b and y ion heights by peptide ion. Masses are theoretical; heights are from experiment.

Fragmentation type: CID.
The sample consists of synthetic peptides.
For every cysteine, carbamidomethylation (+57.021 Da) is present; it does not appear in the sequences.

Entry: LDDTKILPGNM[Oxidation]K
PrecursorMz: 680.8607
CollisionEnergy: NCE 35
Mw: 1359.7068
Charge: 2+
masses: [294.148,343.690,344.145,400.232,408.191,445.193,458.768,465.213,477.269,509.292,534.290,562.265,566.805,573.288,607.808,624.319,675.349,686.372,788.433,799.456,896.509,916.528,953.530,1017.576,1067.573,1132.603,1214.609]
heights: [6.0,2.0,3.0,3.0,1.0,12.0,4.0,5.0,6.0,22.0,13.0,100.0,16.0,17.0,6.0,7.0,13.0,12.0,26.0,83.0,4.0,7.0,2.0,4.0,3.0,3.0,6.0]
assignment: ["y2+","b6++","b3+","b7++","y3+","b4+","y8++","y4+","b9++","y9++","b10++","y5+","y10++","b5+","b11++","y11++","y6+","b6+","y7+","b7+","b8+","y8+","b9+","y9+","b10+","y10+","b11+"]

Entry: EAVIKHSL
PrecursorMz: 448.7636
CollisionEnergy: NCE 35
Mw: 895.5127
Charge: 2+
masses: [201.087,219.134,348.724,383.216,384.242,413.239,484.288,597.372,696.440]
heights: [25.0,25.0,50.0,100.0,50.0,25.0,50.0,75.0,50.0]
assignment: ["b2+","y2+","y6++","b7++","y7++","b4+","y4+","y5+","y6+"]

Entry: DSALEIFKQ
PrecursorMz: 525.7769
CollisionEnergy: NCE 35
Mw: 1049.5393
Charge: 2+
masses: [203.066,274.103,275.171,387.187,389.229,422.240,424.747,452.742,468.263,516.230,535.324,629.314,664.366,776.383,777.451,848.488,904.477]
heights: [5.4,9.5,13.5,18.9,18.9,25.7,5.4,59.5,14.9,51.4,13.5,44.6,35.1,54.1,28.4,6.8,100.0]
assignment: ["b2+","b3+","y2+","b4+","y6++","y3+","y7++","b8++","y8++","b5+","y4+","b6+","y5+","b7+","y6+","y7+","b8+"]

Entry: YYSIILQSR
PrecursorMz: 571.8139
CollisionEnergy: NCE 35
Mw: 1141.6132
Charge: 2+
masses: [175.119,262.151,327.134,390.210,414.166,490.282,503.294,527.250,616.378,640.334,729.462,753.418,816.494,881.477,979.557]
heights: [1.0,4.0,14.0,9.0,10.0,3.0,27.0,19.0,100.0,10.0,7.0,6.0,41.0,3.0,1.0]
assignment: ["y1+","y2+","b2+","y3+","b3+","y8++","y4+","b4+","y5+","b5+","y6+","b6+","y7+","b7+","y8+"]

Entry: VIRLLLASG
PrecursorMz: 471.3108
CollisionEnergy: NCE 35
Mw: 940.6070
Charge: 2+
masses: [163.071,213.160,234.108,347.193,354.760,365.235,369.261,390.279,433.795,460.277,482.345,573.361,595.429,708.513,729.462,779.550]
heights: [29.0,4.0,18.0,30.0,3.0,2.0,6.0,18.0,100.0,5.0,3.0,5.0,46.0,46.0,8.0,82.0]
assignment: ["y2+","b2+","y3+","y4+","b6++","y7++","b3+","b7++","b8++","y5+","b4+","y6+","b5+","b6+","y7+","b7+"]